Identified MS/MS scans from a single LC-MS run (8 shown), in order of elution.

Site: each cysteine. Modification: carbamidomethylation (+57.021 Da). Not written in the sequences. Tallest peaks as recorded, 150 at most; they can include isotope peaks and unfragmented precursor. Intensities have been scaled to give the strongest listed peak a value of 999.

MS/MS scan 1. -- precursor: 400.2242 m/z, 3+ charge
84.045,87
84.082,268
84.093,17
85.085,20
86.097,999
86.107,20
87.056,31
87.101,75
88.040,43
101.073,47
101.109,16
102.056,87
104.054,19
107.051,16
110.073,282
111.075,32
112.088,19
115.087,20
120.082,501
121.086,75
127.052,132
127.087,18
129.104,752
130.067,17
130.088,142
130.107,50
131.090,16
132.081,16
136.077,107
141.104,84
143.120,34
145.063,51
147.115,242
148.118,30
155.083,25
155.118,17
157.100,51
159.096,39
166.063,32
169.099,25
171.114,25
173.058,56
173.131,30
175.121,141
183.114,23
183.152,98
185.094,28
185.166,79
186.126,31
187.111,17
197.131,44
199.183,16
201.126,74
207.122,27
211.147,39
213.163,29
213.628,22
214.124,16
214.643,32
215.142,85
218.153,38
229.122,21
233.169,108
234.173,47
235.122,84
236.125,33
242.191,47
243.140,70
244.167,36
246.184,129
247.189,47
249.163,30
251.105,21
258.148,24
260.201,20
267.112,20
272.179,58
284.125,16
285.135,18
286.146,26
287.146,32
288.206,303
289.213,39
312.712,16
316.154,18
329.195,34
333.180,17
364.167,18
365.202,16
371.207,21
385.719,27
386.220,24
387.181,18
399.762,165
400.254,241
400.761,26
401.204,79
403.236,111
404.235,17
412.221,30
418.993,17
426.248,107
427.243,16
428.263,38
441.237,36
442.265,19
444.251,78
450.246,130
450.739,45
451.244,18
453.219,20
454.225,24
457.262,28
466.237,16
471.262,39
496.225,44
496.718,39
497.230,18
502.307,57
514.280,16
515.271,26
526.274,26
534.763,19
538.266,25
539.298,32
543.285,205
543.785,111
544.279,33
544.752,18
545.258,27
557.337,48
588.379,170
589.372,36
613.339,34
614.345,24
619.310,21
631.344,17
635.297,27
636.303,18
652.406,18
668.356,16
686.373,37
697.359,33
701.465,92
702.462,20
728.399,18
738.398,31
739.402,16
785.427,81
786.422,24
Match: GDLKGPEVDIR, fairly confident
Share of listed intensity explained: 28%; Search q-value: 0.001; Cleavage: one end was not made by the enzyme
Assignments: 175.121 y(1) +R; 288.206 y(2) +I; 403.236 y(3) +D; 502.307 y(4) +V; 631.344 y(5) +E; 728.399 y(6) +P; 785.427 y(7) +G; 457.262 y(8)^2 +K; 173.058 b(2) +GD; 286.146 b(3) +L; 471.262 b(5) +KG; 697.359 b(7) +PE; 243.140 y(4)-NH3^2; 613.339 y(5)-H2O; 145.063 a(2); 258.148 a(3); 84.045 imm(E-H2O); 84.082 imm(K-NH3); 86.097 imm(L/I); 88.040 imm(D); 101.109 imm(K); 102.056 imm(E); 112.088 imm(R-NH3); 85.085 imm(K-NH3)+i; 87.101 imm(L/I)+i; 289.213 y(2)+i; 614.345 y(5)-H2O+i

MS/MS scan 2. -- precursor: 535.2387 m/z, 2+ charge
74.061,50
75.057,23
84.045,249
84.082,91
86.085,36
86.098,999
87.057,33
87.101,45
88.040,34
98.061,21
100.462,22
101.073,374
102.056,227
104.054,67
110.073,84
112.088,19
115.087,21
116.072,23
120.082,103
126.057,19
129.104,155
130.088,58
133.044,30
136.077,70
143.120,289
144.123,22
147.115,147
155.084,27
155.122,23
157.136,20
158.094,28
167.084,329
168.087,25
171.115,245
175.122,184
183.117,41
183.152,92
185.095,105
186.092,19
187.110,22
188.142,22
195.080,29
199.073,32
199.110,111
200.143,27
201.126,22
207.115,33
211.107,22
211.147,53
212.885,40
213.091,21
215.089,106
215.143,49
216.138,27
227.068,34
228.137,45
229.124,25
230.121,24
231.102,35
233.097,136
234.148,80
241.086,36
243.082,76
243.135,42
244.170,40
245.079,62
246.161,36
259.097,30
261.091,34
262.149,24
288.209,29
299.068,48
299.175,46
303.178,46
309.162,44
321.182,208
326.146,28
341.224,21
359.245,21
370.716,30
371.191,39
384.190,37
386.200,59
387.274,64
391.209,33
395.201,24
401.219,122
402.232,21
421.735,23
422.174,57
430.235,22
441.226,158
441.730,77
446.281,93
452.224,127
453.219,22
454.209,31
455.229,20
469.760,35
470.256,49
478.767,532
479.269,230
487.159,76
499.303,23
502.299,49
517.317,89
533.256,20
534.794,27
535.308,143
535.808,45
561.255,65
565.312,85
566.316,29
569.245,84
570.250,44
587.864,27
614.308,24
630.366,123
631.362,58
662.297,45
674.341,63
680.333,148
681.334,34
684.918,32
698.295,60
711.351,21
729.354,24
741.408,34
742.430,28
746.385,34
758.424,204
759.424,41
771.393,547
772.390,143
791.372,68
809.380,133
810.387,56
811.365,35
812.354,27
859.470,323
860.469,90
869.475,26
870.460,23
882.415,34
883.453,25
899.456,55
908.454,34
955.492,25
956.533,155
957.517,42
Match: EMEDLMSSK, confident
Share of listed intensity explained: 29%; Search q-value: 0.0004; Cleavage: one end was not made by the enzyme
Assignments: 147.115 y(1) +K; 234.148 y(2) +S; 321.182 y(3) +S; 452.224 y(4) +M; 565.312 y(5) +L; 680.333 y(6) +D; 809.380 y(7) +E; 261.091 b(2) +EM; 129.104 y(1)-H2O; 130.088 y(1)-NH3; 216.138 y(2)-H2O; 791.372 y(7)-H2O; 243.082 b(2)-H2O; 487.159 b(4)-H2O; 102.056 a(1); 233.097 a(2); 84.045 imm(E-H2O); 84.082 imm(K-NH3); 86.098 imm(L/I); 88.040 imm(D); 104.054 imm(M); 87.101 imm(L/I)+i; 566.316 y(5)+i; 681.334 y(6)+i; 810.387 y(7)+i

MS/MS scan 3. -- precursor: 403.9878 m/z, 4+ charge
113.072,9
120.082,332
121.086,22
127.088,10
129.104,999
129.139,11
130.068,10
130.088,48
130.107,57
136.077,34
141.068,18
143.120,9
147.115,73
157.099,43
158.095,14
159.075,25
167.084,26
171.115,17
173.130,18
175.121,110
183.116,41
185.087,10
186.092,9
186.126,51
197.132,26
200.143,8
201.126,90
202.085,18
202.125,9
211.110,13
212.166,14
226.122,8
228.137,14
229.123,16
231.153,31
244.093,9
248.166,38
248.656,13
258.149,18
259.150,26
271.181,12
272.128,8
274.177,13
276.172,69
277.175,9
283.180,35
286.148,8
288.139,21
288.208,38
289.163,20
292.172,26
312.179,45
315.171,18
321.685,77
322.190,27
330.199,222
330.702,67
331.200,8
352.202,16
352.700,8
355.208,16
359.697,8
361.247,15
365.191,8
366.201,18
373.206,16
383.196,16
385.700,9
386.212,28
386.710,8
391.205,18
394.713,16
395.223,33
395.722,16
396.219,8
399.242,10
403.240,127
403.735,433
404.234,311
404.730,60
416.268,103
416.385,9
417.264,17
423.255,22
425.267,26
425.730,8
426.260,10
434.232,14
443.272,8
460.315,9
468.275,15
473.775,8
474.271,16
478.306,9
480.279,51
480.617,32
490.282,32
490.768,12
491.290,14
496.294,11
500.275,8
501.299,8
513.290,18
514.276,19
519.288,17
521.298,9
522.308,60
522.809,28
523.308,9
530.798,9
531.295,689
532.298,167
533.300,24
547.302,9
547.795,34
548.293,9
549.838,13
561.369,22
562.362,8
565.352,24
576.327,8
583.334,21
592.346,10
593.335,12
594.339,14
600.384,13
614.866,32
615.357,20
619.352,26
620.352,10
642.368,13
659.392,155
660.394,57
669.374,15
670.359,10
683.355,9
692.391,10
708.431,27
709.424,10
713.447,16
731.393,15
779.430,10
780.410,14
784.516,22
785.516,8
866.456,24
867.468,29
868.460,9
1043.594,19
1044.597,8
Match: GVEVGKPTHFTVLTK, fairly confident
Share of listed intensity explained: 29%; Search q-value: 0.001; Cleavage: one end was not made by the enzyme
Assignments: 147.115 y(1) +K; 248.166 y(2) +T; 361.247 y(3) +L; 460.315 y(4) +V; 561.369 y(5) +T; 708.431 y(6) +F; 423.255 y(7)^2 +H; 473.775 y(8)^2 +T; 1043.594 y(9) +P; 522.308 y(9)^2; 614.866 y(11)^2 +GK; 443.272 y(12)^3 +V; 157.099 b(2) +GV; 286.148 b(3) +E; 130.088 y(1)-NH3; 129.104 a(2); 258.149 a(3); 283.180 internal GKP; 120.082 imm(F); 121.086 imm(F)+i; 522.809 y(9)^2+i; 523.308 y(9)^2+2i; 1044.597 y(9)+i

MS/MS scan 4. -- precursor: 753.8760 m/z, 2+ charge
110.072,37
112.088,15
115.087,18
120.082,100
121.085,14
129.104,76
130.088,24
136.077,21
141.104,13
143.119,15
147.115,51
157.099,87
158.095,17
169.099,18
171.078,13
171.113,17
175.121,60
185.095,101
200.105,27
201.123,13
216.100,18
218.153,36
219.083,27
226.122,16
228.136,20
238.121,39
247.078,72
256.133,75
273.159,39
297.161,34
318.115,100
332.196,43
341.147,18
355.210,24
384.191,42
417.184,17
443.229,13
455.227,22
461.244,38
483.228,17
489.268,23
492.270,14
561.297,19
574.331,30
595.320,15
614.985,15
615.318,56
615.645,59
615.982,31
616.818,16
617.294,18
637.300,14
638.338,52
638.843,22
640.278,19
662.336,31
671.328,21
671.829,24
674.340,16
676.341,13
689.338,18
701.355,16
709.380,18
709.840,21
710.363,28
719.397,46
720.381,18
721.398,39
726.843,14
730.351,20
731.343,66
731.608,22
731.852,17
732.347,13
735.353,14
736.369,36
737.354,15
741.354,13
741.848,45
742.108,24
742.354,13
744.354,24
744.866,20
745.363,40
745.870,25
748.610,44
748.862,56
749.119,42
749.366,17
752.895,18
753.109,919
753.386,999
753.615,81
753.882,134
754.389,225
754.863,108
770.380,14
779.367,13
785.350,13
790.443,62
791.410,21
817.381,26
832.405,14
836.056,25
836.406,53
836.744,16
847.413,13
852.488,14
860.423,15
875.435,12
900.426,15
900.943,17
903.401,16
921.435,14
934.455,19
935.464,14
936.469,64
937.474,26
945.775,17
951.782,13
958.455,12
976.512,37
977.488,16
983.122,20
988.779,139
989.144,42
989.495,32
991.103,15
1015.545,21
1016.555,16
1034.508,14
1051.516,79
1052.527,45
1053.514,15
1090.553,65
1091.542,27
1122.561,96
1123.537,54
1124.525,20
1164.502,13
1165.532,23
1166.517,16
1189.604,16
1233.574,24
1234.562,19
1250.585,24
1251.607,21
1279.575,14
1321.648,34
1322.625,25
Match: DMAVNWAGGLHHAK, confident
Share of listed intensity explained: 12%; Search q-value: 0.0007; Cleavage: one end was not made by the enzyme
Assignments: 147.115 y(1) +K; 218.153 y(2) +A; 355.210 y(3) +H; 492.270 y(4) +H; 719.397 y(7) +GGL; 790.443 y(8) +A; 976.512 y(9) +W; 1090.553 y(10) +N; 1189.604 y(11) +V; 595.320 y(11)^2; 247.078 b(2) +DM; 318.115 b(3) +A; 417.184 b(4) +V; 129.104 y(1)-H2O; 130.088 y(1)-NH3; 201.123 y(2)-NH3; 219.083 a(2); 744.866 precursor-H2O^2; 745.363 precursor-NH3^2; 110.072 imm(H); 745.870 precursor-NH3^2+i

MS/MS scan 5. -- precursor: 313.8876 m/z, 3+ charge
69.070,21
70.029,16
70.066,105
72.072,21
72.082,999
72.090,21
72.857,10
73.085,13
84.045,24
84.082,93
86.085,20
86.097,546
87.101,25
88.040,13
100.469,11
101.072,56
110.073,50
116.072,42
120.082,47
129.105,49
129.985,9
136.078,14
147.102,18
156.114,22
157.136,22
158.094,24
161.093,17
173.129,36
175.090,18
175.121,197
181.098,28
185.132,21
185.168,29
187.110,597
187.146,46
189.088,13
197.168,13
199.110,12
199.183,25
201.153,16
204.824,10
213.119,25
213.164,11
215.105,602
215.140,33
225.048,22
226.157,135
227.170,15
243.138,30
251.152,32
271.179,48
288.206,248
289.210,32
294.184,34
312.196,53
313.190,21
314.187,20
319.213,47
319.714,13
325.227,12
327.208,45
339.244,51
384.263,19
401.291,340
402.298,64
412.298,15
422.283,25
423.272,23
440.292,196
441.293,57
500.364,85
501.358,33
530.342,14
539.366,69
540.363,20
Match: KPTLVILR, confident
Share of listed intensity explained: 63%; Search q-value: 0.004; Cleavage: one end was not made by the enzyme
Assignments: 175.121 y(1) +R; 288.206 y(2) +L; 401.291 y(3) +I; 201.153 y(3)^2; 500.364 y(4) +V; 226.157 b(2) +KP; 327.208 b(3) +T; 440.292 b(4) +L; 539.366 b(5) +V; 158.094 y(1)-NH3; 271.179 y(2)-NH3; 384.263 y(3)-NH3; 422.283 b(4)-H2O; 423.272 b(4)-NH3; 412.298 a(4); 181.098 internal PT-H2O; 185.168 internal LV-CO; 187.146 internal TL-CO; 199.110 internal PT; 213.164 internal LV; 215.140 internal TL; 294.184 internal PTL-H2O; 312.196 internal PTL; 70.066 imm(P); 72.082 imm(V); 84.082 imm(K-NH3); 86.097 imm(L/I); 73.085 imm(V)+i; 87.101 imm(L/I)+i; 289.210 y(2)+i; 402.298 y(3)+i; 441.293 b(4)+i

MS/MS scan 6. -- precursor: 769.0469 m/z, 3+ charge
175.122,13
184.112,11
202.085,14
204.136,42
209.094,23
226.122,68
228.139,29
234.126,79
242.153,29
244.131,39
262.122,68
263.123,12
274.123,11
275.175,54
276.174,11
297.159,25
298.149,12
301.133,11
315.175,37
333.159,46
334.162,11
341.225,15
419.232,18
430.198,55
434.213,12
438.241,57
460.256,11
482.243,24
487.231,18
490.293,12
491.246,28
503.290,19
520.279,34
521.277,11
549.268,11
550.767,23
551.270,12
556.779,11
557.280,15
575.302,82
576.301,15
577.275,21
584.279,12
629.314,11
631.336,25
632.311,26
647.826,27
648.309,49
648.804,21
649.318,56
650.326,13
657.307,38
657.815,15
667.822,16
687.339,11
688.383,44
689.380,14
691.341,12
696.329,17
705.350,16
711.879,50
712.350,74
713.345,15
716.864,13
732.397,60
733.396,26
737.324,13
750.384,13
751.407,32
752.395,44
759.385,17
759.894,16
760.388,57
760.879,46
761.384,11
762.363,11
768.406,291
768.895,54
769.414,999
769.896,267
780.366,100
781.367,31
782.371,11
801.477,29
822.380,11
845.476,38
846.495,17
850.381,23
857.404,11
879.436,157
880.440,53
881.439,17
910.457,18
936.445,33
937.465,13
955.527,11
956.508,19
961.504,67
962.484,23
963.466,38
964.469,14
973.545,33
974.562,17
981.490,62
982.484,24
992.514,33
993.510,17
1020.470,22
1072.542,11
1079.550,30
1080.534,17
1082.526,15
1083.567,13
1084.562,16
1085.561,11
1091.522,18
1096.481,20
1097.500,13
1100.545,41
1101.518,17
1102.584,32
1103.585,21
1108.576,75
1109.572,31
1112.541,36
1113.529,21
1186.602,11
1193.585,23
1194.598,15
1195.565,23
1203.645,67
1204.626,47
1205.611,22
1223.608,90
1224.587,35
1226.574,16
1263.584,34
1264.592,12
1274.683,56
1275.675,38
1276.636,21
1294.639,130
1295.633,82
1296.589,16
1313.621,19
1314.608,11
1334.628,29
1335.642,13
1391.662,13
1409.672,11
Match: GASDRPQPTAMNSIVMETGNTK, confident
Share of listed intensity explained: 19%; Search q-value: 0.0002; Cleavage: one end was not made by the enzyme
Assignments: 419.232 y(4); 520.279 y(5) +T; 649.318 y(6) +E; 780.366 y(7) +M; 879.436 y(8) +V; 992.514 y(9) +I; 1079.550 y(10) +S; 1193.585 y(11) +N; 487.231 b(5); 584.279 b(6) +P; 712.350 b(7) +Q; 910.457 b(9) +PT; 981.490 b(10) +A; 491.246 b(10)^2; 1112.541 b(11) +M; 1226.574 b(12) +N; 1313.621 b(13) +S; 657.307 b(13)^2; 762.363 y(7)-H2O; 1080.534 y(20)-NH3^2; 963.466 b(10)-H2O; 482.243 b(10)-H2O^2; 1296.589 b(13)-NH3; 648.309 b(13)-H2O^2; 1409.672 b(14)-NH3; 1020.470 b(20)-H2O^2; 650.326 y(6)+i; 657.815 b(13)^2+i; 781.367 y(7)+i; 782.371 y(7)+2i; 880.440 y(8)+i; 881.439 y(8)+2i; 964.469 b(10)-H2O+i; 993.510 y(9)+i; 1194.598 y(11)+i

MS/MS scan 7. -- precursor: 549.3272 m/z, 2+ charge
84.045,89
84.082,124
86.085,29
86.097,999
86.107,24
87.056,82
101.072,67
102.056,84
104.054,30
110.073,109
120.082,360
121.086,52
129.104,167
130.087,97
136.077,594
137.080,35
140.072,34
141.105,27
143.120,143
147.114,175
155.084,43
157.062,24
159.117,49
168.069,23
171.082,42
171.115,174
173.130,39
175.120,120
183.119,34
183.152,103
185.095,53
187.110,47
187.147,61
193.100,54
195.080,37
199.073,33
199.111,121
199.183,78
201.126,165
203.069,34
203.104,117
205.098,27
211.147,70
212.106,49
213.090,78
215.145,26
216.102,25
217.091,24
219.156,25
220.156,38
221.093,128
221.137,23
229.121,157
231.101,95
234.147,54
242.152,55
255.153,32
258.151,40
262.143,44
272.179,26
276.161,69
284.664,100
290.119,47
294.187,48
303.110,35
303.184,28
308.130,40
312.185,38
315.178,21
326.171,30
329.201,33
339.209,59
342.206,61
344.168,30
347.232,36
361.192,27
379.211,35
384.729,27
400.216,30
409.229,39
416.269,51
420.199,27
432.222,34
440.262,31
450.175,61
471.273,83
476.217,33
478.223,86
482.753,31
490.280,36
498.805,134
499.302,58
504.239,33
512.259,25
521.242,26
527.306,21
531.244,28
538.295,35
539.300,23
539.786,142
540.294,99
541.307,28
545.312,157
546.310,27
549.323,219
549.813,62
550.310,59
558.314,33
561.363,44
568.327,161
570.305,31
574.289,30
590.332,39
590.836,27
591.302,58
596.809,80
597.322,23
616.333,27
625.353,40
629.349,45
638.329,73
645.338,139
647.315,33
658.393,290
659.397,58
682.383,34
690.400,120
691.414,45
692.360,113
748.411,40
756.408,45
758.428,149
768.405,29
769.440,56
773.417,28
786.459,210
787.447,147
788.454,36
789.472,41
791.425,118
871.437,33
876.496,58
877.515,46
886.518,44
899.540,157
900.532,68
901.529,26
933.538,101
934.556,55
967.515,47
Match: TPLQLEIQR, confident
Share of listed intensity explained: 30%; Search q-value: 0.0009; Cleavage: one end was not made by the enzyme
Assignments: 175.120 y(1) +R; 303.184 y(2) +Q; 416.269 y(3) +I; 545.312 y(4) +E; 658.393 y(5) +L; 786.459 y(6) +Q; 899.540 y(7) +L; 498.805 y(8)^2 +P; 199.111 b(2) +TP; 440.262 b(4) +LQ; 682.383 b(6) +LE; 527.306 y(4)-H2O; 769.440 y(6)-NH3; 384.729 y(6)-H2O^2; 490.280 y(8)-NH3^2; 294.187 b(3)-H2O; 171.115 a(2); 549.323 precursor^2; 339.209 internal PLQ; 84.045 imm(E-H2O); 86.097 imm(L/I); 101.072 imm(Q); 102.056 imm(E); 499.302 y(8)^2+i; 546.310 y(4)+i; 659.397 y(5)+i

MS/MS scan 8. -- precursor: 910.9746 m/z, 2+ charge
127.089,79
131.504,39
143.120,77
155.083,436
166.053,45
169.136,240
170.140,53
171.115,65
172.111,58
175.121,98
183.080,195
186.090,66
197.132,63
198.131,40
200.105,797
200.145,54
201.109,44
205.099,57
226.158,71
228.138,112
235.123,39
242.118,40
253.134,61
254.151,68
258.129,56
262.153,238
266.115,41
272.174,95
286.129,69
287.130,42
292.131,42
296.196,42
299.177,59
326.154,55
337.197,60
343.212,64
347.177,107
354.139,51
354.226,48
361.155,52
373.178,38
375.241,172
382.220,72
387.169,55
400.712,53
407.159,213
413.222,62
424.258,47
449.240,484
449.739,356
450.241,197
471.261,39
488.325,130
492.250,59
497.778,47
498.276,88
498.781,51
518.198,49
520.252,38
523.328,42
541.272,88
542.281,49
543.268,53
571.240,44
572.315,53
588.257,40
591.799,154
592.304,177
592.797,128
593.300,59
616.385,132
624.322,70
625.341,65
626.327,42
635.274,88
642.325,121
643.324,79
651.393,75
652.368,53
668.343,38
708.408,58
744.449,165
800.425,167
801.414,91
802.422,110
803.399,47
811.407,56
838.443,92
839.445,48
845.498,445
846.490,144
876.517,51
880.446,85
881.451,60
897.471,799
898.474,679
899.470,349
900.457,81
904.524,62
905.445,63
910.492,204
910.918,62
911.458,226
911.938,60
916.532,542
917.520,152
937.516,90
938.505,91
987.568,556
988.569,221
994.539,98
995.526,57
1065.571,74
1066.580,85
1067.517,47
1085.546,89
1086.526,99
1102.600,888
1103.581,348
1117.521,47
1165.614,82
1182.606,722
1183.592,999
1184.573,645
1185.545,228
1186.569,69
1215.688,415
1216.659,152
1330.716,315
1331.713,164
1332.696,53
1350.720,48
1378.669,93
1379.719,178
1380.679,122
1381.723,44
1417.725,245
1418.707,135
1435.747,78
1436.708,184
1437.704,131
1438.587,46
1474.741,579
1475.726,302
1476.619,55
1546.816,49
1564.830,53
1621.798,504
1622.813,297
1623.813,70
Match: AQFGSDLDAATQQLLSR, confident
Share of listed intensity explained: 31%; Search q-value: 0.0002; Cleavage: one end was not made by the enzyme
Assignments: 175.121 y(1) +R; 262.153 y(2) +S; 375.241 y(3) +L; 488.325 y(4) +L; 616.385 y(5) +Q; 744.449 y(6) +Q; 845.498 y(7) +T; 916.532 y(8) +A; 987.568 y(9) +A; 1102.600 y(10) +D; 1215.688 y(11) +L; 1330.716 y(12) +D; 1417.725 y(13) +S; 1474.741 y(14) +G; 811.407 y(15)^2 +F; 200.105 b(2) +AQ; 347.177 b(3) +F; 802.422 y(15)-H2O^2; 183.080 b(2)-NH3; 387.169 b(4)-NH3; 588.257 b(6)-H2O; 172.111 a(2); 292.131 internal FGS; 373.178 internal GSDL; 407.159 internal FGSD; 471.261 internal TQQL; 201.109 b(2)+i; 988.569 y(9)+i; 1331.713 y(12)+i

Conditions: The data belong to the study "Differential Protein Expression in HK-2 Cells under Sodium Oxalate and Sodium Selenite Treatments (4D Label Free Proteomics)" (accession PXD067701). The sample derives from Homo sapiens. Sample conditions: strain: HK-2; material: cells; treatment: sodium oxalate. Proteins were digested with trypsin. The fragmentation method was HCD, and the measurements were made on Q Exactive.